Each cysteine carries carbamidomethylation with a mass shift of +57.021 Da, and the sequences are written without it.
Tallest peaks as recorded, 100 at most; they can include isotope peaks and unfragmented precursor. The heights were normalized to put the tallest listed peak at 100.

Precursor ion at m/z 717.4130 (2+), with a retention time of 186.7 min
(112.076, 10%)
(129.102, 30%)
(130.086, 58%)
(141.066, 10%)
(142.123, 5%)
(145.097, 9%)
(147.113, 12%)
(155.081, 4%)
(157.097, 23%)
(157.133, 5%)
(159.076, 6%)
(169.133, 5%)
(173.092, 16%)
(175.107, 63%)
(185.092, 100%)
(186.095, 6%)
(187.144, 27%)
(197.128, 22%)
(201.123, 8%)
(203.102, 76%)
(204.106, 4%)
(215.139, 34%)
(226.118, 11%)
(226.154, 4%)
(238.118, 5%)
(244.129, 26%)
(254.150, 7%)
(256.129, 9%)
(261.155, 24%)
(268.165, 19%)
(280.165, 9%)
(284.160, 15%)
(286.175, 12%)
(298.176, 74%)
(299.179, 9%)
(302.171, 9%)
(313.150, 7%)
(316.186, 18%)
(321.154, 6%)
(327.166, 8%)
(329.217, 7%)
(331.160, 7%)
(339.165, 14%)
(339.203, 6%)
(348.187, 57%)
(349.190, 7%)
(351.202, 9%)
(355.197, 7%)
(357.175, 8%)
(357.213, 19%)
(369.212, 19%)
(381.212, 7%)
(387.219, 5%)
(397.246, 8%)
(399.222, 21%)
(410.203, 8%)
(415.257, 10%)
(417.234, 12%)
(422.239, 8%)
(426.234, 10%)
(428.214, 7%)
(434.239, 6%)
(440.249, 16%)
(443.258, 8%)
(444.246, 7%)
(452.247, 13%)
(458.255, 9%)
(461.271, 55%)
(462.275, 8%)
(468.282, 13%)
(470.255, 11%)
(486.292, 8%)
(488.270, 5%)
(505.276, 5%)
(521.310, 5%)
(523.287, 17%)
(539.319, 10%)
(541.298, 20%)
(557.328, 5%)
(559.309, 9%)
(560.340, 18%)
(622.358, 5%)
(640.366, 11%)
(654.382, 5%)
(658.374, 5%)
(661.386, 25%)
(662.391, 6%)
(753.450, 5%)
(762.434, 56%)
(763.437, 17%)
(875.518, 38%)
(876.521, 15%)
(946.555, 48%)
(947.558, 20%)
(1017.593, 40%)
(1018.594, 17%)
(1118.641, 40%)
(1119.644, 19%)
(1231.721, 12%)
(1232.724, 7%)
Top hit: TTLTAAITTVLSNK
Confidence: 0.99
Other possibilities: n/a
PTMs: none
Calculated mass: 1432.8137 Da
Error: -1.6 ppm
Peak identities: y1 147.113 | y2 261.155 | y3 348.187 | y4 461.271 | y5 560.340 | y6 661.386 | y7 762.434 | y8 875.518 | y9 946.555 | y10 1017.593 | y11 1118.641 | y12 1231.721 | b2 203.102 | b3 316.186 | b4 417.234 | b5 488.270 | b6 559.309 | y1-H2O 129.102 | y1-NH3 130.086 | y2-NH3 244.129 | y3-NH3 331.160 | y4-H2O 443.258 | y4-NH3 444.246 | y13-NH3 2+ 658.374 | b2-H2O 185.092 | b3-H2O 298.176 | b4-H2O 399.222 | b6-H2O 541.298 | b7-H2O 654.382 | a2 175.107 | internal TA-CO 145.097 | internal TA-H2O 155.081 | internal TA 173.092 | internal TL-CO 187.144 | internal TL-H2O 197.128 | internal TV 201.123 | internal TL 215.139 | internal LTA-H2O 268.165 | internal TTV-H2O 284.160 | internal LTA 286.175 | internal TTV 302.171 | internal LTAA 357.213 | internal ITTV 415.257 | b2-H2O 13C 186.095 | b2 13C 204.106 | b3-H2O 13C 299.179 | y3 13C 349.190 | y4 13C 462.275 | y6 13C 662.391 | y7 13C 763.437 | y8 13C 876.521 | y9 13C 947.558 | y10 13C 1018.594 | y11 13C 1119.644 | y12 13C 1232.724

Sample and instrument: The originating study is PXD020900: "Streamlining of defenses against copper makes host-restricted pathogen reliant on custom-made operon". The origin of the sample is Bordetella bronchiseptica. Experimental condition: material: cells; medium: Stainer-Scholte medium. Protein digestion was performed with trypsin. Data were collected on Q Exactive.